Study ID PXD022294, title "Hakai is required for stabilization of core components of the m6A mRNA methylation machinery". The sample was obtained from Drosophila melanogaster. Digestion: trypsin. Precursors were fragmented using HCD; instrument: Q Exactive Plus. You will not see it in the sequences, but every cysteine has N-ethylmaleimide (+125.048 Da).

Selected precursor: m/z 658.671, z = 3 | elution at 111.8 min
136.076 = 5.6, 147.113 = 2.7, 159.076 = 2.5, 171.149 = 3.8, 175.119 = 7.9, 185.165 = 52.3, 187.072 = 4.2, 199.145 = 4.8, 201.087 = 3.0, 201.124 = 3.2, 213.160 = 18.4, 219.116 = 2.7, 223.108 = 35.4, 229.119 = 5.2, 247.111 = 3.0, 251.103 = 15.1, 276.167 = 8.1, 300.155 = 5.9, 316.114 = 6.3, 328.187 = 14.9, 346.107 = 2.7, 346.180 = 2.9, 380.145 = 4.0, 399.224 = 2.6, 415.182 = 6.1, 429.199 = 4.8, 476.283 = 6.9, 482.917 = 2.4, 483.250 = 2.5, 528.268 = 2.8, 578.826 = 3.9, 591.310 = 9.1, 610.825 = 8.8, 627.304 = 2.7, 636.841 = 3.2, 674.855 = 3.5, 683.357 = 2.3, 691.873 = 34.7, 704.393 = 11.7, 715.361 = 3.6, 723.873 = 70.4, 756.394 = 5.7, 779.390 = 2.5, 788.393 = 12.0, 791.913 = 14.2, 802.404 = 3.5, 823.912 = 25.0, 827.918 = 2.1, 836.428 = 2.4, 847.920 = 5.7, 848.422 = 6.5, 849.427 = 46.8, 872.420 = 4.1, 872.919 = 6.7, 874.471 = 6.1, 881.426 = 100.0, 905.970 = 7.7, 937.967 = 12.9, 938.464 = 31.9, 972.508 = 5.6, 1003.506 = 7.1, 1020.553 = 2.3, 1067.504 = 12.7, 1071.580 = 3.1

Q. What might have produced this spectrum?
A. VLDAEPELRDQAM[Oxidation]TTLR
Confidence: 99%

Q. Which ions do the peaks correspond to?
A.
| m/z | ion |
|---|---|
| 159.076 | internal-DA-CO |
| 175.119 | y1 |
| 185.165 | a2 |
| 187.072 | internal-DA |
| 201.087 | internal-AE |
| 201.124 | internal-LD-CO |
| 213.160 | b2 |
| 229.119 | internal-LD |
| 300.155 | internal-LDA |
| 316.114 | internal-DAE |
| 328.187 | b3 |
| 346.180 | y6-NH3++ |
| 399.224 | b4 |
| 429.199 | internal-LDAE |
| 528.268 | b5 |
| 578.826 | y10-CH4SO++ |
| 610.825 | y10++ |
| 691.873 | y12-CH4SO++ |
| 715.361 | y12-NH3++ |
| 723.873 | y12++ |
| 756.394 | y13-CH4SO++ |
| 779.390 | y13-H2O++ |
| 788.393 | y13++ |
| 791.913 | y14-CH4SO++ |
| 823.912 | y14++ |
| 836.428 | y7 |
| 849.427 | y15-CH4SO++ |
| 872.420 | y15-H2O++ |
| 872.919 | y15-NH3++ |
| 881.426 | y15++ |
| 905.970 | y16-CH4SO++ |
| 937.967 | y16++ |

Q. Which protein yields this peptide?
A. Serine/threonine-protein kinase mTor (mTor, Q9VK45), residues 1136 to 1152; the same sequence is also encoded elsewhere (other genes: 1).

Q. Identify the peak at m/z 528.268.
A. m/z 528.268 is labelled b5, which refers to the first 5 residues (VLDAE), charge 1+.

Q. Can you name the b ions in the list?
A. b2, b3, b4 and b5.